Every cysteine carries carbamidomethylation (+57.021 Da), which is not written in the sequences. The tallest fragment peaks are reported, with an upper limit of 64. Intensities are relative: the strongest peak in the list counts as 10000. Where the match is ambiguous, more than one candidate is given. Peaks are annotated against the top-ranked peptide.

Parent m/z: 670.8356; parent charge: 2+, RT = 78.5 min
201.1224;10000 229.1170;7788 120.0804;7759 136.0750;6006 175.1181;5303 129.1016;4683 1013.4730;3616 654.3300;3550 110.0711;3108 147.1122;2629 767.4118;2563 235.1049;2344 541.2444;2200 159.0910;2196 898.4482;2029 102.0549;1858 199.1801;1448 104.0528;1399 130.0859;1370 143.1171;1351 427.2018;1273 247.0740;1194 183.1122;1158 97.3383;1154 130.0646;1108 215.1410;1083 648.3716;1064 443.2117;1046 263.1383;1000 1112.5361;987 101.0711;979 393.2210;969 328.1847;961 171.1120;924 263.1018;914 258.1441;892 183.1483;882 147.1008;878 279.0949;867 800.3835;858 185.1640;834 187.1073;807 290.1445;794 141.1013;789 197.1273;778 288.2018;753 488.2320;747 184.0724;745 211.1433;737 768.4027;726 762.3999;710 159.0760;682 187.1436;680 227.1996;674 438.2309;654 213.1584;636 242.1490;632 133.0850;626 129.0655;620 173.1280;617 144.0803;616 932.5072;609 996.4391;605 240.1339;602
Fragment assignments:
- y1, 175.1181
- y2, 290.1445
- y3, 427.2018
- y4, 541.2444
- y5, 654.3300
- y6, 767.4118
- y7, 898.4482
- y8, 1013.4730
- y9, 1112.5361
- b2, 229.1170
- b3, 328.1847
- b4, 443.2117
- a2, 201.1224
- internal LV-CO, 185.1640
- internal LV, 213.1584
- internal DM, 247.0740
- imm M, 104.0528
- imm H, 110.0711
Leading candidate: DLVDMLLNHDR, confident
Modified residues: none
Chemical formula: C56H93N17O19S
Calculated monoisotopic mass: 1339.6554 Da
Error: +0.9 ppm
Share of listed intensity explained: 45%
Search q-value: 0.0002
Neutral mass: 1339.657 Da

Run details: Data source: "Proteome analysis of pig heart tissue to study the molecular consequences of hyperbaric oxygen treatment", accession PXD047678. Organism of origin: Sus scrofa domesticus. Sample conditions: material: heart tissue (left ventricle); treatment: control (normobaric ventilation); extract: Triton X-100 insoluble pellet (myofilaments). Digested with trypsin. How were the spectra acquired? On Q Exactive, using HCD.